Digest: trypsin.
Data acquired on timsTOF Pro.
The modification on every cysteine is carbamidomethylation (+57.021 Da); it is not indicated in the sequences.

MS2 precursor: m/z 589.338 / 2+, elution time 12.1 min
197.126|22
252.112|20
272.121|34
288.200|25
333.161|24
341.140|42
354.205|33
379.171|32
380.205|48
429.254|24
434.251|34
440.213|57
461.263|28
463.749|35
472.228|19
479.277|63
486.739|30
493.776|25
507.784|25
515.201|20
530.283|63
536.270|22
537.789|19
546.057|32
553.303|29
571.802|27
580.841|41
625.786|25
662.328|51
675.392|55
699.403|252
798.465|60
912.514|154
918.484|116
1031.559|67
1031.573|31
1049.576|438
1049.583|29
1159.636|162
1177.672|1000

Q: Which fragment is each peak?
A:
* 699.403 = y6
* 798.465 = y7 +V
* 912.514 = y8 +N
* 1049.576 = y9 +H
* 380.205 = b3 +KHN
* 479.277 = b4 +V
* 675.392 = b6 +PV
* 918.484 = b8 +DQ
* 1031.559 = b9 +L
* 461.263 = b4-H2O
* 1177.672 = prec
* 440.213 = PVDQ internal

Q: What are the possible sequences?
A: KHNVPVDQLK
ID confidence: high

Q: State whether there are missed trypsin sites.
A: Yes: after K1 (1 in all).